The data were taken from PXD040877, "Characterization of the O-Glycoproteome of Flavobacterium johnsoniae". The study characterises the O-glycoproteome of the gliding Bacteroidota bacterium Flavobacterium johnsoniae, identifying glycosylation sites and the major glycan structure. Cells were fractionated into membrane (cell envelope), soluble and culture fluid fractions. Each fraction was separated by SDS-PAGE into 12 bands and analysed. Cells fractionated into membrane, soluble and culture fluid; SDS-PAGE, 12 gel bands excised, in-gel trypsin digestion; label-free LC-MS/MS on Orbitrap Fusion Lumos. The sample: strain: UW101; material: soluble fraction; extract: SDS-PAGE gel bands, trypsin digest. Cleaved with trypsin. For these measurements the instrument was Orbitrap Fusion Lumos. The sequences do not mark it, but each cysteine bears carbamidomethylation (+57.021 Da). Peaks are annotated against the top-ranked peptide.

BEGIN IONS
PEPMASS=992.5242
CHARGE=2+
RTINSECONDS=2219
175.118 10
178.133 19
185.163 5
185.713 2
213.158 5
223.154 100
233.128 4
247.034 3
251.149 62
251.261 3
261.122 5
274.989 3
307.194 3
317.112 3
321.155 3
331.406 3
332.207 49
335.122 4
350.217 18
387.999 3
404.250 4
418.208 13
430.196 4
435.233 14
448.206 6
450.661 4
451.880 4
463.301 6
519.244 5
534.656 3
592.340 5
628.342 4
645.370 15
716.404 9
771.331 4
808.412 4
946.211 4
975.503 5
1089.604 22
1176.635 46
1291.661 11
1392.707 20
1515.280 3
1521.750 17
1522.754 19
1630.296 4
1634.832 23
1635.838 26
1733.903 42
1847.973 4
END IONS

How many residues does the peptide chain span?
17 residues in total.

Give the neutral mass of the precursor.
Neutral mass: 1983.034 Da; formula: (m/z − 1.00728) × 2.

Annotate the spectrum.
175.118 y1, 185.163 int(IV-CO), 213.158 int(IV), 223.154 a2, 233.128 int(PY-CO), 251.149 b2, 261.122 int(PY), 321.155 y2-NH3, 332.207 b3-H2O, 350.217 b3, 418.208 y3-NH3, 435.233 y3, 463.301 b4, 592.340 b5, 628.342 y5-NH3, 645.370 y5, 716.404 y6, 808.412 b7, 1089.604 y9, 1176.635 y10, 1291.661 y11, 1392.707 y12, 1521.750 y13, 1522.754 y13 isotope, 1634.832 y14, 1635.838 y14 isotope, 1733.903 y15

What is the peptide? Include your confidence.
HIVLETDSPYLAPIPYR
Conf.: near certain

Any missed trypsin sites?
Zero missed sites.

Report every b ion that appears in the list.
b2, b3, b4, b5 and b7.

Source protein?
Hydrolase, TatD family (Fjoh_1278, A5FKF0), residues 202 to 218.